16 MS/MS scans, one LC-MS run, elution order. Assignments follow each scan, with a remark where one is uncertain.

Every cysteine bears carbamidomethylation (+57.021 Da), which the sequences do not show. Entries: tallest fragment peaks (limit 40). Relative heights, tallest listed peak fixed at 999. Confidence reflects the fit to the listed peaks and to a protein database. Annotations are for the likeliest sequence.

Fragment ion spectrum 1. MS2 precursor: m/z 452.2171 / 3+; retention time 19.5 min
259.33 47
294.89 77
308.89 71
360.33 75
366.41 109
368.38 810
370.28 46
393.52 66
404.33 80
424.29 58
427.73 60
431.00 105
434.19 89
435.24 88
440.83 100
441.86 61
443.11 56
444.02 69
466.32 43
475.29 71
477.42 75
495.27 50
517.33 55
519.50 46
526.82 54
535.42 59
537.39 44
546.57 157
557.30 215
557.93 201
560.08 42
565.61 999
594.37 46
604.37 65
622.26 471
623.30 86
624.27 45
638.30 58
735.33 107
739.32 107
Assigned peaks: 366.41 = b6 2+, 739.32 = y6, 431.00 = b7 2+, 308.89 = b5 2+, 424.29 = y3, 517.33 = b4, 495.27 = y4, 466.32 = b8 2+
Proposed sequence: HLHEVDEAYNK, 0.70; or none of these, 0.30
Observed mass: 1353.629 Da

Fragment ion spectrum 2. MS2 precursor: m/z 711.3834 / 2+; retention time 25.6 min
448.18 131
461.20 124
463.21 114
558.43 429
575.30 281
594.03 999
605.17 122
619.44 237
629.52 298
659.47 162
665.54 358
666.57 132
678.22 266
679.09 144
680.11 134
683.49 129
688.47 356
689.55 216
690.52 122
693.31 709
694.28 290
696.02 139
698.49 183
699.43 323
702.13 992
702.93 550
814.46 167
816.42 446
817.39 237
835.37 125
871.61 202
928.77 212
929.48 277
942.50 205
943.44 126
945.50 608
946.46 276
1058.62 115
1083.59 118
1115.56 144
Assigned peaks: 594.03 = y11 2+, 702.13 = parent-H2O 2+, 945.50 = y8, 816.42 = y7, 558.43 = y10 2+, 688.47 = y6, 629.52 = y12 2+, 575.30 = y5, 946.46 = y8 isotope, 817.39 = y7 isotope, 942.50 = b9-H2O, 1115.56 = y10, 448.18 = a5, 461.20 = y4, 605.17 = b6, 1058.62 = y9
Proposed sequence: YAAGLEQLNTGRK at M+1, 0.99
Modifications: none
Elemental formula: C61H101N19O20
Observed mass: 1420.752 Da (M+1 peak)
Stretches of unproven order: T10-K13

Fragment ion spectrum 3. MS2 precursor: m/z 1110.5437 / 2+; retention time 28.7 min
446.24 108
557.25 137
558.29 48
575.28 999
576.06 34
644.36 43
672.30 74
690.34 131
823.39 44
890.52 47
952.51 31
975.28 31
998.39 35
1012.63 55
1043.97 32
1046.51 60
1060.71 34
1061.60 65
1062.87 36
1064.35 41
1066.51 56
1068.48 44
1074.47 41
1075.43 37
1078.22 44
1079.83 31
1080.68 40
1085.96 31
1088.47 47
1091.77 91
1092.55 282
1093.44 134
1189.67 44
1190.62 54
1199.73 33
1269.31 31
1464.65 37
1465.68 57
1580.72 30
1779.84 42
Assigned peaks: 1088.47 = y9, 823.39 = y7, 1189.67 = y10, 1464.65 = y12
Proposed sequence: GIVAVGAADCDTHKEVAGEYR at M+2, 0.70; or none of these, 0.30
Observed mass: 2219.073 Da (M+2 peak)

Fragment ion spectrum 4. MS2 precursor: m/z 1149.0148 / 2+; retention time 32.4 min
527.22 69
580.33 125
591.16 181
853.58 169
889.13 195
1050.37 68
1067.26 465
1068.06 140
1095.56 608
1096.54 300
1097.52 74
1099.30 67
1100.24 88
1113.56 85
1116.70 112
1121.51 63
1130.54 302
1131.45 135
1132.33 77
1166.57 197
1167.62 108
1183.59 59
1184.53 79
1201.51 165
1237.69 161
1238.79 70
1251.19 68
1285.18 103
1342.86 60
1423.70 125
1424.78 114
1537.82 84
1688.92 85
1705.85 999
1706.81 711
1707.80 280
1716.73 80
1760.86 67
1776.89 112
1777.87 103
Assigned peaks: 1705.85 = y18, 1706.81 = y18 isotope, 1095.56 = y11, 1130.54 = b12, 1096.54 = y11 isotope, 1166.57 = y12, 889.13 = y19 2+, 591.16 = b6, 853.58 = y18 2+, 1201.51 = b13, 1237.69 = y13, 1131.45 = b12 isotope, 580.33 = y6, 1423.70 = y15, 1424.78 = y15 isotope, 1776.89 = y19, 1167.62 = y12 isotope, 1777.87 = y19 isotope, 1537.82 = y16, 1716.73 = b18, 1184.53 = b13-NH3, 1238.79 = y13 isotope, 1183.59 = b13-H2O
Proposed sequence: M(ox)DDAAAPANGEAAPMDATPAPAPK at M+1, 0.90
Modifications: oxidation on M1
Elemental formula: C95H150N26O36S2
Observed mass: 2296.015 Da (M+1 peak)
Stretches of unproven order: M1-A5, P7-A8, G10-E11, P14-T18, P19-K24

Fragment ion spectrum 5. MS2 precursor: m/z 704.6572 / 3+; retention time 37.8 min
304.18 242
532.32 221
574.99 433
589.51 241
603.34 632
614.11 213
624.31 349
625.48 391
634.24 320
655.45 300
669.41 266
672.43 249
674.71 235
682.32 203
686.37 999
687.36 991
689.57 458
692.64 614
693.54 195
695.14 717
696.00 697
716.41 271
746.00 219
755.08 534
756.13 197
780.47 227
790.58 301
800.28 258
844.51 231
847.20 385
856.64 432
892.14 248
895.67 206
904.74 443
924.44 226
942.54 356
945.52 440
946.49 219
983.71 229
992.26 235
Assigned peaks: 695.14 = b17 2+, 856.64 = y19 2+, 942.54 = b11, 624.31 = y6, 800.28 = b9, 892.14 = y20 2+, 780.47 = y8, 924.44 = y10
Proposed sequence: AADAAEAAEAAASSGSGVSM(ox)AATK at M+1, 0.85; or none of these, 0.15
Modifications: oxidation on M20
Elemental formula: C83H139N25O37S
Observed mass: 2110.950 Da (M+1 peak)
Stretches of unproven order: A1-A4, E6-E9, A12-S14, G15-S16, S19-K24

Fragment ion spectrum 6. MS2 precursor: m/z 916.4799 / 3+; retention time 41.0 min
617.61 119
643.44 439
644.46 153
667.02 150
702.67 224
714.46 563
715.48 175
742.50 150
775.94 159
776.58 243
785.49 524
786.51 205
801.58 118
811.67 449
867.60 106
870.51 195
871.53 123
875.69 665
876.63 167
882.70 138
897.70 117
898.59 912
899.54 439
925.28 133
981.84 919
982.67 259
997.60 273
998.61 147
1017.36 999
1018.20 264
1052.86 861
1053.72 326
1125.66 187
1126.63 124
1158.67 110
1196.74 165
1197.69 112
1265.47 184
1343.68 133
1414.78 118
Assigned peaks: 1017.36 = b18 2+, 981.84 = b17 2+, 898.59 = y9, 1052.86 = b19 2+, 875.69 = b15 2+, 714.46 = y7, 785.49 = y8, 811.67 = b14 2+, 643.44 = y6, 899.54 = y9 isotope, 997.60 = y10, 702.67 = b12 2+, 786.51 = y8 isotope, 870.51 = b7, 1125.66 = y11, 1265.47 = b23 2+ or y23-H2O 2+, 715.48 = y7 isotope, 1196.74 = y12, 775.94 = b13 2+, 644.46 = y6 isotope, 667.02 = b11 2+, 742.50 = b6, 998.61 = y10 isotope, 925.28 = b16 2+, 1343.68 = y13, 1126.63 = y11 isotope, 871.53 = b7 isotope, 617.61 = b10 2+, 1414.78 = y14, 1197.69 = y12 isotope
Proposed sequence: KAEYHLQPEHVAFAQVLAAPQAEAK at M+1, 0.50; or KAEYHLQ(deam)PEHVAFAQVLAAPQAEAK, 0.35; or none of these, 0.15
Observed mass: 2746.418 Da (M+1 peak)

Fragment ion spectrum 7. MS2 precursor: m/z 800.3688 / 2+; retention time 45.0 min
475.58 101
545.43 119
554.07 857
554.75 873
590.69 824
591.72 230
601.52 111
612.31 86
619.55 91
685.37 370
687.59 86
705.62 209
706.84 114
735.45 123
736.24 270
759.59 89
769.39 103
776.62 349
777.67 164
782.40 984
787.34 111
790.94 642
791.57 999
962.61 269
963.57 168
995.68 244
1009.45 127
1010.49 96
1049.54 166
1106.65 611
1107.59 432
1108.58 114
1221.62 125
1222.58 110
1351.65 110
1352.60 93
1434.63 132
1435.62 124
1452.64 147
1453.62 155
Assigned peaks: 554.07 = y9 2+, 590.69 = y4, 790.94 = parent-H2O 2+, 1106.65 = y9, 1107.59 = y9 isotope, 776.62 = y6, 962.61 = y7, 591.72 = y4 isotope, 705.62 = y5, 963.57 = y7 isotope, 1049.54 = y8, 777.67 = y6 isotope, 1453.62 = b12 isotope, 1452.64 = b12, 1434.63 = b12-H2O, 1009.45 = b9, 1221.62 = y10, 1435.62 = b12-H2O isotope, 735.45 = y12 2+, 1351.65 = b11, 1222.58 = y10 isotope, 1010.49 = b9 isotope, 1352.60 = b11 isotope, 687.59 = y5-H2O
Proposed sequence: ETFDGSWADRWTK at M+1, 0.99
Modifications: none
Elemental formula: C72H99N19O23
Observed mass: 1598.723 Da (M+1 peak)
Stretches of unproven order: T2-F3, R10-W11

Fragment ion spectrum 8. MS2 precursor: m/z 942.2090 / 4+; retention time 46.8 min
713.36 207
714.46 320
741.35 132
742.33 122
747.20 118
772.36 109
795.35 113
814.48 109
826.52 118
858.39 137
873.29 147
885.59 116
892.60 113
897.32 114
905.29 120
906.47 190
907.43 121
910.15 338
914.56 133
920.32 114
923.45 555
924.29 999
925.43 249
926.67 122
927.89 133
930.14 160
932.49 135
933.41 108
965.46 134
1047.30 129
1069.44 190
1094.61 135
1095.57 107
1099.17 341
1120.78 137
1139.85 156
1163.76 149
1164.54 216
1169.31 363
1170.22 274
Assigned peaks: 1169.31 = b20 2+, 714.46 = y13 2+, 1094.61 = y10, 965.46 = y9, 814.48 = b14 2+, 1095.57 = y10 isotope
Proposed sequence: KFPNHELTEAEDDTPLLKEEPHVEFTGEEGLGR at M+2, 0.85; or none of these, 0.15
Modifications: none
Elemental formula: C165H251N43O58
Observed mass: 3764.807 Da (M+2 peak)
Stretches of unproven order: K1-T14, P15-E20, P21-V23, F25-R33

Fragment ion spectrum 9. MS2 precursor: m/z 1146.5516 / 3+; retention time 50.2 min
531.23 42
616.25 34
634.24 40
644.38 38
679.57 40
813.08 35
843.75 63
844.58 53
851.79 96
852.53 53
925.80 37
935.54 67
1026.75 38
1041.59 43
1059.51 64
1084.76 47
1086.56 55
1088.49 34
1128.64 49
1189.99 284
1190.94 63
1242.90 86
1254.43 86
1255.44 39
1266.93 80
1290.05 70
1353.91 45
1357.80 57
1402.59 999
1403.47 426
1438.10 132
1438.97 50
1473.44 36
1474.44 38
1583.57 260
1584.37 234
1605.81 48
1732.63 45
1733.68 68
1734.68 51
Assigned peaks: 1402.59 = y28 2+, 1189.99 = y24 2+, 1583.57 = b33 2+, 1438.10 = y29 2+, 1254.43 = y25 2+, 1059.51 = b11, 1357.80 = y13, 1084.76 = y22 2+, 1353.91 = y27 2+, 634.24 = b7, 679.57 = y13 2+, 644.38 = y6, 925.80 = y19 2+, 1473.44 = y30 2+, 813.08 = y16 2+, 616.25 = b7-H2O
Proposed sequence: SSDDSAAPQAEPLSACGPAPGLPPLHAVVEGADPR at M+1, 0.90
Modifications: only the fixed ones
Elemental formula: C146H230N42O52S
Observed mass: 3436.633 Da (M+1 peak)
Stretches of unproven order: S1-S5, Q9-A10, P12-L13, S14-C16, G17-A19, P20-L22, P23-V29, E30-D33, P34-R35

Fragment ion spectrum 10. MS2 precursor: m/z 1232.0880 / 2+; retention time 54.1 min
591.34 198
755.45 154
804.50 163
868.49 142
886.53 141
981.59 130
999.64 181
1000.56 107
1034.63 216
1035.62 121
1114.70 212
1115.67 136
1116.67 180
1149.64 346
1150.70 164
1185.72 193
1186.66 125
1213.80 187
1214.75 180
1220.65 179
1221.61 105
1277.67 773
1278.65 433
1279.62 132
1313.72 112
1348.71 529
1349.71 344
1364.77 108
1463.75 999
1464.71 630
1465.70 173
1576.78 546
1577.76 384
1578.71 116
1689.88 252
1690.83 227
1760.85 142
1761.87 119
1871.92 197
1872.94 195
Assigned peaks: 1463.75 = y14, 1277.67 = y12, 1464.71 = y14 isotope, 1576.78 = y15, 1348.71 = y13, 1278.65 = y12 isotope, 1577.76 = y15 isotope, 1149.64 = y10, 1349.71 = y13 isotope, 1689.88 = y16, 1690.83 = y16 isotope, 1034.63 = y9, 1114.70 = b11, 591.34 = y5, 1871.92 = b19, 1872.94 = b19 isotope, 1185.72 = b12, 999.64 = b10, 1220.65 = y11, 1150.70 = y10 isotope, 804.50 = y7, 755.45 = b8-H2O, 1760.85 = y17, 868.49 = b9-H2O, 886.53 = b9, 1115.67 = b11 isotope, 981.59 = b10-H2O, 1186.66 = b12 isotope, 1035.62 = y9 isotope, 1761.87 = y17 isotope, 1313.72 = b14, 1000.56 = b10 isotope, 1221.61 = y11 isotope
Proposed sequence: SALAACQALLDAGADTENVDLMGR at M+1, 0.90
Modifications: only the fixed ones
Elemental formula: C100H168N30O38S2
Observed mass: 2462.161 Da (M+1 peak)
Stretches of unproven order: S1-Q7, T16-E17, N18-V19, D20-R24

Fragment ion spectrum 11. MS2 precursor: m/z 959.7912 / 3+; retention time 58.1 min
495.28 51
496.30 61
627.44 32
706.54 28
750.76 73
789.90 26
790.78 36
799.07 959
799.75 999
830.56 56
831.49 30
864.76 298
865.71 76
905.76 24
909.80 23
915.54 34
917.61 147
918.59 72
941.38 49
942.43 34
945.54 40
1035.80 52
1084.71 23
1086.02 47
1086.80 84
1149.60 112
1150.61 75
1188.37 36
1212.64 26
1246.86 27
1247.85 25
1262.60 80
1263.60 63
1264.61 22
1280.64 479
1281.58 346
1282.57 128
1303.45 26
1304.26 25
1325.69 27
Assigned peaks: 799.07 = y15 2+, 1280.64 = b12, 1281.58 = b12 isotope, 864.76 = y16 2+, 917.61 = y8, 1149.60 = b11, 1262.60 = b12-H2O, 918.59 = y8 isotope, 1263.60 = b12-H2O isotope, 830.56 = y7, 1035.80 = y19 2+, 945.54 = b10-H2O, 1188.37 = y22 2+, 831.49 = y7 isotope, 706.54 = b7, 1246.86 = b24 2+
Proposed sequence: DISDAGFTGVWMPPPSDSVSPQGYLPR at M+1, 0.90
Modifications: none
Elemental formula: C129H190N32O41S
Observed mass: 2876.352 Da (M+1 peak)
Stretches of unproven order: D1-A5, G6-F7, G9-W11, P13-V19, P21-Y24, L25-R27

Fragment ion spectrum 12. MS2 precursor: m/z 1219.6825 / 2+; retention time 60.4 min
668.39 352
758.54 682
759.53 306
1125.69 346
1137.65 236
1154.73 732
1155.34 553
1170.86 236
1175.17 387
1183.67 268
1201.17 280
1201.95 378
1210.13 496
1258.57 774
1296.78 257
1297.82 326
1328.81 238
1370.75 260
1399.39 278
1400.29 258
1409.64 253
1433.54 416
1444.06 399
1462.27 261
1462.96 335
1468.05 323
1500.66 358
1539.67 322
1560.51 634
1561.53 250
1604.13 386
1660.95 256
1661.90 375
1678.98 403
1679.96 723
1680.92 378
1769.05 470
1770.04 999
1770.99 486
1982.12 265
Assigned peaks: 758.54 = y6, 1210.13 = parent-H2O 2+, 1769.05 = y15, 1678.98 = b15, 668.39 = b6, 1125.69 = y19 2+, 759.53 = y6 isotope, 1183.67 = y10, 1296.78 = y11, 1660.95 = b15-H2O, 1409.64 = y12
Proposed sequence: EGIRPDVFLLINVPDELLVER at M+2, 0.80; or none of these, 0.20
Observed mass: 2437.350 Da (M+2 peak)

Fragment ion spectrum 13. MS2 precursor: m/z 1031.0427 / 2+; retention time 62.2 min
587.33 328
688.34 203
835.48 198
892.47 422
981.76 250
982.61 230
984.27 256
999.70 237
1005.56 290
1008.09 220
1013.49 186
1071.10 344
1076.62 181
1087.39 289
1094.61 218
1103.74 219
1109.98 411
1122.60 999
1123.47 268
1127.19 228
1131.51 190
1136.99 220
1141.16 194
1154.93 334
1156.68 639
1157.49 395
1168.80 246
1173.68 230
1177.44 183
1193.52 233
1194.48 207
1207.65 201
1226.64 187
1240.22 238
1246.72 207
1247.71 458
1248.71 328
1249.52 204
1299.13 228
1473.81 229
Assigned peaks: 892.47 = y8, 587.33 = y5, 1005.56 = y9-H2O, 1168.80 = b11, 1473.81 = b14, 1094.61 = y10, 688.34 = y6, 1207.65 = y11, 835.48 = y7, 1076.62 = y10-H2O
Proposed sequence: VLEADIVLLAMGFTGPEER at M+1, 0.80; or none of these, 0.20
Observed mass: 2060.071 Da (M+1 peak)

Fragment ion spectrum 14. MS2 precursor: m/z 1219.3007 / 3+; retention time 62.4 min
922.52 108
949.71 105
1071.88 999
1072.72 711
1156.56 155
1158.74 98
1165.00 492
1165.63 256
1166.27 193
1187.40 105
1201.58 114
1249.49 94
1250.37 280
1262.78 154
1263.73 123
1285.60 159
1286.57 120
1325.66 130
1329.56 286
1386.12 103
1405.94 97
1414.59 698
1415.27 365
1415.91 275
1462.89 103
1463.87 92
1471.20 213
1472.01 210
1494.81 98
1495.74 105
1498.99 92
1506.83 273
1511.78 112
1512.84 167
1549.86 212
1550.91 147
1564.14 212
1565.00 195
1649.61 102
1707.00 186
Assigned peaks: 1071.88 = y21 2+, 1414.59 = y28 2+, 1165.00 = y22 2+, 1506.83 = y30 2+, 1471.20 = y29 2+, 1707.00 = y34 2+, 1512.84 = b15, 1285.60 = y25 2+, 1156.56 = b12, 922.52 = y8, 949.71 = y19 2+, 1495.74 = b15-NH3, 1386.12 = y27 2+, 1649.61 = y33 2+, 1158.74 = y10, 1494.81 = b15-H2O, 1498.99 = y14
Proposed sequence: LQDGIDALGN(deam)SAGLWPFGGGVEGALVHVAFDTTLVR at M+2, 0.60; or LQDGIDALGNSAGLWPFGGGVEGALVHVAFDTTLVR at M+3, 0.25
A deamidated peptide is hard to tell from a heavier isotope of the unmodified one.
Observed mass: 3654.880 Da (M+2 peak)

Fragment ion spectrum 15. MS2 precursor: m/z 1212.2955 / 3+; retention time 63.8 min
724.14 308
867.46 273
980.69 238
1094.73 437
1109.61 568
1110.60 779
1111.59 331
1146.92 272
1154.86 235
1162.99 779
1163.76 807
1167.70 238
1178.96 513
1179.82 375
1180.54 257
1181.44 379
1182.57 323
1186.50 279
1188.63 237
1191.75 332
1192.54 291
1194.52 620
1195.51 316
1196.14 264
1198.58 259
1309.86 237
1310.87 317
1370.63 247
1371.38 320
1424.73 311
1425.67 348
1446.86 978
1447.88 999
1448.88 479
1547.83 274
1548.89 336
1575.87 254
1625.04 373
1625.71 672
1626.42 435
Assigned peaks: 1447.88 = y14 isotope, 1446.86 = y14, 1110.60 = y10, 1194.52 = y23 2+, 1181.44 = y11, 1625.04 = b29 2+, 1111.59 = y10 isotope, 1182.57 = y11 isotope, 724.14 = y14 2+, 1547.83 = y15
Proposed sequence: HCYMLWLLQSYATALAYTPPAAAWAGQLVPLR at M+2, 0.55; or none of these, 0.45
Observed mass: 3633.865 Da (M+2 peak)

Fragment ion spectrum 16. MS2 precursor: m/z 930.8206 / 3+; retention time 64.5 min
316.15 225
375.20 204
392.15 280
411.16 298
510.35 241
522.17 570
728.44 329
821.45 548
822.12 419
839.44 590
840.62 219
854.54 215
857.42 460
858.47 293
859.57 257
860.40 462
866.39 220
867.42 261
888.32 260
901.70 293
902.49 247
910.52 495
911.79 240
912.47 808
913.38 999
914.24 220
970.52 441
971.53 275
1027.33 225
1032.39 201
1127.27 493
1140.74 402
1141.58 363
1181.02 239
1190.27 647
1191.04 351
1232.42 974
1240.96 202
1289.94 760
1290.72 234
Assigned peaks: 1190.27 = b22 2+, 910.52 = b17 2+, 857.42 = y7, 970.52 = y8, 1140.74 = b21 2+, 728.44 = y6, 411.16 = y3, 901.70 = b17-H2O 2+ or y16 2+, 858.47 = y7 isotope, 971.53 = y8 isotope, 510.35 = y4, 1181.02 = b22-H2O 2+, 866.39 = y15 2+, 1240.96 = b23 2+
Proposed sequence: DLGLQPHLLADSMIDSLLEFAVTYK at M+1, 0.90
Modifications: none
Elemental formula: C127H201N29O39S
Observed mass: 2789.440 Da (M+1 peak)
Stretches of unproven order: D1-A10, D11-L17, F20-A21, Y24-K25

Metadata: Derived from Chlamydomonas reinhardtii. Sample details: run type: fraction series; material: whole cells; fraction: 50. Cleavage enzyme: trypsin. Fragmentation = CID. Fragments were measured at unit resolution, so match them within 0.5 m/z.